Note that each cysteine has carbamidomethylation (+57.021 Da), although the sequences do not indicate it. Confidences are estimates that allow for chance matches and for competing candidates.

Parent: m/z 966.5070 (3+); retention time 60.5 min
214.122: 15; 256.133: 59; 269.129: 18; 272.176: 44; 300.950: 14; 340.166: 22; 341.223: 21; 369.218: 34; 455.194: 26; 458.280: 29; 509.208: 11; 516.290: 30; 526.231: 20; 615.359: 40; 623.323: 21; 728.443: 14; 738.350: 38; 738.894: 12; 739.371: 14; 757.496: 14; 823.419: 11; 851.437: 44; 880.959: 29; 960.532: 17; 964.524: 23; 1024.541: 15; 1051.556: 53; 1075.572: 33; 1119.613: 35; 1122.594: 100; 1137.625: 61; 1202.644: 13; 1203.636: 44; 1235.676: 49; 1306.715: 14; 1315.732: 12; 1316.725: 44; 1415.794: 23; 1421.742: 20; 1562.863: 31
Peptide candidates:
- VNNTLIMHTLPGNAN(deam)AIASLIDNSQFK [90%]
Modifications: deamidation on N15; Error: +8.2 ppm; Intensity explained: 57%; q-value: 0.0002; From protein: Arginine repressor (argR, A0A1D2LVQ4); Protein's organism: Brochothrix thermosphacta; Order not fixed by the main ion series: V1-N2, N3-T9, P11-A14, N23-K27
Peak identities: 623.323 y5; 738.350 y6 +D; 851.437 y7 +I; 964.524 y8 +L; 1051.556 y9 +S; 1122.594 y10 +A; 1235.676 y11 +I; 1306.715 y12 +A; 1421.742 y13 +N(deam); 880.959 y17(2+); 214.122 b2 +VN; 1024.541 b9; 1137.625 b10 +L; 738.894 b14(2+); 1119.613 b10-H2O; 823.419 b16-NH3(2+); 269.129 internal-PGN; 340.166 internal-PGNA; 369.218 internal-TLPG; 455.194 internal-PGNAN(deam); 526.231 internal-PGNAN(deam)A

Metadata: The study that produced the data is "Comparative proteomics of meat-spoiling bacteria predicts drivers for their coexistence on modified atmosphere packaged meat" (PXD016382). Experimental condition: material: bacterial cells; medium: meat simulation medium; time: exponential growth phase. The proteins had been digested by trypsin. How were the spectra acquired? On Q Exactive HF-X, using HCD.